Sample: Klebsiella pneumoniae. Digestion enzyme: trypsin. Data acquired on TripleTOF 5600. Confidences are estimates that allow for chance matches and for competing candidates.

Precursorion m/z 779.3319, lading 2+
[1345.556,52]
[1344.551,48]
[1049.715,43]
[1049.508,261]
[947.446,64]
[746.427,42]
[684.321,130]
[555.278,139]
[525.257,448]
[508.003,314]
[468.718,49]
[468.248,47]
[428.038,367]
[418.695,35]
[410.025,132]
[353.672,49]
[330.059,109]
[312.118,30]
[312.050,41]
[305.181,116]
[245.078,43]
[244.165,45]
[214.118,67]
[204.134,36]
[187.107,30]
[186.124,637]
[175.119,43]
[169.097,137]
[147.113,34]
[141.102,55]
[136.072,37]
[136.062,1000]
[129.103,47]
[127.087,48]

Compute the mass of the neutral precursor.
Multiplying (m/z − 1.00728) by 2 gives a neutral mass of 1556.649 Da.

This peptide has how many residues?
It contains 14 residues.

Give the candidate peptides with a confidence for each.
NVDEDDSVESYTGK (confidence 99%)

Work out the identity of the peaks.
129.103  y1-H2O+
147.113  y1+
186.124  a2+
187.107  y2-NH3+
204.134  y2+
214.118  b2+
305.181  y3+
312.118  b3-NH3+
468.248  y4+
555.278  y5+
684.321  y6+
1344.551  y12+
1345.556  y12+ isotope

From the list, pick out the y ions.
y1, y2, y3, y4, y5, y6 and y12.

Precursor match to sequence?
With a calculated m/z of 779.3312, the error comes to +0.9 ppm.